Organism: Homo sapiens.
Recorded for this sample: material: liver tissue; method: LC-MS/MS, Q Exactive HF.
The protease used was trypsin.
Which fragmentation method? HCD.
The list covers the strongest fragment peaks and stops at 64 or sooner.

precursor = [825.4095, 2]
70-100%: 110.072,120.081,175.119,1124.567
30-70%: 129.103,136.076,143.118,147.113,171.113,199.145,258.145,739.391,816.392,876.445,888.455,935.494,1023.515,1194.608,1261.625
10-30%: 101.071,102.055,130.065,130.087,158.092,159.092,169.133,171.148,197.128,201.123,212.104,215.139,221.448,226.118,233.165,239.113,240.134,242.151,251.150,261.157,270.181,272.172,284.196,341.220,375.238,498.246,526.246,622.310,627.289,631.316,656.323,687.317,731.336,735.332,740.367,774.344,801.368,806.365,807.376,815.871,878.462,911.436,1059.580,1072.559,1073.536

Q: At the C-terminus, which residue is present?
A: Arginine, symbol R.

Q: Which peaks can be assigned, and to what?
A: 175.119 -> y1 | 739.391 -> y6 | 876.445 -> y7 | 1023.515 -> y8 | 1124.567 -> y9 | 1261.625 -> y10 | 631.316 -> y10²⁺ | 171.113 -> b2 | 258.145 -> b3 | 526.246 -> b5 | 627.289 -> b6 | 158.092 -> y1-NH3 | 622.310 -> y10-H2O²⁺ | 240.134 -> b3-H2O | 143.118 -> a2 | 816.392 -> precursor-H2O²⁺ | 201.123 -> int(LS) | 239.113 -> int(HT) | 110.072 -> immonium H | 120.081 -> immonium F

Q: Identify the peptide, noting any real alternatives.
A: GLSMHTFHGNFFVR - 90%

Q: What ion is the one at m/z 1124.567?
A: mz=1124.567; ion=y9; description=the last 9 residues (TFHGNFFVR), charge 1+

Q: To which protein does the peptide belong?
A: Protein transport protein Sec24B (SEC24B, O95487), residues 931 to 944.

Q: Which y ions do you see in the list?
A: y1, y6, y7, y8, y9 and y10.

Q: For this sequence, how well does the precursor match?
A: Compared with the calculated m/z (825.4039), the error amounts to +6.8 ppm.